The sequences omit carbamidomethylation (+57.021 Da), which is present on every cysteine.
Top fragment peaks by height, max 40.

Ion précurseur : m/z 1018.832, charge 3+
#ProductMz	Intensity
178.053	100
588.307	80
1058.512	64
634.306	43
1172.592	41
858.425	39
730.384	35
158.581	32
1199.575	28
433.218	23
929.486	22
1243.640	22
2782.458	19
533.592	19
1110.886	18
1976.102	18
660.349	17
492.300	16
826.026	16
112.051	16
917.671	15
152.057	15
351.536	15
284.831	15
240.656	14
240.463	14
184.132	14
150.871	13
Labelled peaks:
m/z 588.307: y5
m/z 730.384: y7 +AA
m/z 929.486: y9 +AQ
m/z 1058.512: y10 +E
Top candidate: LAGEQATERAATAGNGNEAAIEAQAAGVEQR
Estimated confidence: 0.60
Neutral mass: 3053.474 Da

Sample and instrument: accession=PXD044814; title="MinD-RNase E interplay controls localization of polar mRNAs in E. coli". In terms of species, the sample is from Escherichia coli. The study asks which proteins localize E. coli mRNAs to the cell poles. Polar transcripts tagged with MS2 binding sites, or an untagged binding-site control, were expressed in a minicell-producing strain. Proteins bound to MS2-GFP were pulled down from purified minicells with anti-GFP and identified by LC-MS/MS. Protease for the digest: trypsin. Instrument used: Q Exactive Plus. Multiply charged fragments may be listed at their singly charged m/z, since the data were charge-deconvoluted.